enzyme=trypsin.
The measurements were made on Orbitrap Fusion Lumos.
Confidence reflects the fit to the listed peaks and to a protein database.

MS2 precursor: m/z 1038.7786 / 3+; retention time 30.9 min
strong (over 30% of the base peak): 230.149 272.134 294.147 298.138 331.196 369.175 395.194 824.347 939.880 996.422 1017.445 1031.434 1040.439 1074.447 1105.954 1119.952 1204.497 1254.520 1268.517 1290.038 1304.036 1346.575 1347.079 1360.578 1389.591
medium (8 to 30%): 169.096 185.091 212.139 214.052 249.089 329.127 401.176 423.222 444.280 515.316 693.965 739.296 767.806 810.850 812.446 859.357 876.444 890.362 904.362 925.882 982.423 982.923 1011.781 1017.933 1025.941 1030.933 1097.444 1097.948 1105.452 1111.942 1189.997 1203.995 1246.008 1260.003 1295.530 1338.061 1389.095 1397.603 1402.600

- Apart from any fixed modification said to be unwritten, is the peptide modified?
  Yes. Reportable: carbamidomethylation on C9, carbamidomethylation on C12, carbamidomethylation on C15, carbamidomethylation on C19 and oxidation on M26.

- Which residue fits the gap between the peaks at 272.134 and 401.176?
  Gap 129.042: glutamate (E), residue mass 129.043.

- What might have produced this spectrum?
  RDEQGRENC[Carbamidomethyl]TAC[Carbamidomethyl]GLC[Carbamidomethyl]ALSC[Carbamidomethyl]PAEAITM[Oxidation]K 0.99

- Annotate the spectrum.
  230.149 → y2-CH4SO
272.134 → b2
294.147 → y2
298.138 → int PAE
329.127 → int C[Carbamidomethyl]PA
331.196 → y3-CH4SO
369.175 → int PAEA
395.194 → y3
401.176 → b3
444.280 → y4-CH4SO
515.316 → y5-CH4SO
739.296 → b12++
767.806 → b13++
812.446 → y8-CH4SO
824.347 → b14++
876.444 → y8
904.362 → b15++
939.880 → b16++
996.422 → b17++
1017.445 → precursor-CH4SO+++
1030.933 → b18-H2O++
1031.434 → b18-NH3++
1119.952 → b19++
1203.995 → b21++
1204.497 → b21++ 13C
1260.003 → b22-NH3++
1268.517 → b22++
1295.530 → b23-NH3++
1304.036 → b23++
1360.578 → b24++
1402.600 → b25-NH3++

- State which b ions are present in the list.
  b2, b3, b12, b13, b14, b15, b16, b17, b19, b21, b22, b23 and b24.